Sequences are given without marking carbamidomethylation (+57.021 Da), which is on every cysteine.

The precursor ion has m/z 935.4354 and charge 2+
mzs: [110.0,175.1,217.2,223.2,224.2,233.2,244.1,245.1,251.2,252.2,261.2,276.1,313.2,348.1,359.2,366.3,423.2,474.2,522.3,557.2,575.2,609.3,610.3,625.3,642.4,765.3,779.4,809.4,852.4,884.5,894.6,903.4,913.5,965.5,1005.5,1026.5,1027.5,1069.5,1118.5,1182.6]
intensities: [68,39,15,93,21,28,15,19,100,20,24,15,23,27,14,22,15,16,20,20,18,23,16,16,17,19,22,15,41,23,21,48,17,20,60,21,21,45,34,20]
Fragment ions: y1 (175.1) | y2 (276.1) | y3 (423.2) | y4 (522.3) | y7 (884.5) | y9 (1069.5) | y10 (1182.6) | b2 (245.1) | b3 (359.2) | b4 (474.2) | b5 (575.2) | b5-H2O (557.2) | a2 (217.2)
Suggested sequence: DENDTLLGQNTFVM(ox)TR (0.99)
Formula: C77H124N22O30S
Precursor error: -0.6 ppm
Explained intensity: 25%
Bonds covered: 11 of 15
Protein: Putative virion structural protein 2 (SPN3US_0048, G5DEE1)
Residues: 215-230
Protein's organism: Salmonella phage

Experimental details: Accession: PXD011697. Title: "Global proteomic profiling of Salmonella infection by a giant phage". Sample organism: Salmonella phage SPN3US. The sample: material: cells; medium: M9CA medium with glucose. Protease for the digest: trypsin. Data were collected on Orbitrap Fusion Lumos. Fragments were measured at unit resolution, so match them within 0.5 m/z.